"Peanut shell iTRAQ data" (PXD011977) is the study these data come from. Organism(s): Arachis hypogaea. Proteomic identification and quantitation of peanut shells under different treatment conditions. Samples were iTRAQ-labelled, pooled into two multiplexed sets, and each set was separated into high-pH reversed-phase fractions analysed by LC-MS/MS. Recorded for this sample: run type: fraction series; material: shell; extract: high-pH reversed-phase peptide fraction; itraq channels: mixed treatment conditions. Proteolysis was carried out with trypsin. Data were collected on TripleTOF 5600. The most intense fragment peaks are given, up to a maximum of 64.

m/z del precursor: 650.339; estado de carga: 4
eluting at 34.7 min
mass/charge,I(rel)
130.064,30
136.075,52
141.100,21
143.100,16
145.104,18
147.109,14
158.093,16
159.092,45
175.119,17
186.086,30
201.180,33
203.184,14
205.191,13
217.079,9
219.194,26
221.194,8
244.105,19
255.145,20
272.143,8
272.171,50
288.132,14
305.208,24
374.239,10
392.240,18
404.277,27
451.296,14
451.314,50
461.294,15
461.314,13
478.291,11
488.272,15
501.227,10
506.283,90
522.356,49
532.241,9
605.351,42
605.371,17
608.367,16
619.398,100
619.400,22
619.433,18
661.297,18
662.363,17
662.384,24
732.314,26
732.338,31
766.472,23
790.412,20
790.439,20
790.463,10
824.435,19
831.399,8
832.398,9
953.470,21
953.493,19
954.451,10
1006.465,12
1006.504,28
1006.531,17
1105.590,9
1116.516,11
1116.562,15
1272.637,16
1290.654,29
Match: (+304.21)-SNVGQTDVNAVTWGVFPAK(+304.21) - 99%
Modifications: an iTRAQ 8-plex tag on the N-terminus and an iTRAQ 8-plex tag on K19
Molecular formula: C103[13C]14H184N30[15N]2O34
Theoretical neutral mass: 2597.4063 Da
Bonds covered: 12 of 18
Protein's organism: Arachis hypogaea
Ion assignments: 159.09 is imm W; 305.21 is cleaved tag; 392.24 is b1; 451.31 is y1; 478.29 is a2; 488.27 is b2-H2O; 506.28 is b2; 522.36 is y2; 605.35 is b3; 619.40 is y3; 662.38 is b4; 766.47 is y4; 790.44 is b5; 1006.50 is b7; 1105.59 is b8; 1272.64 is b10-H2O; 1290.65 is b10
Probably co-isolated: (+304.21)-VGFTDEYVAEMEPR/3 at m/z 649.64, with 175.12 is y1; 272.17 is y2; 608.37 is b3; 661.30 is y5; 824.44 is b5; 831.40 is y7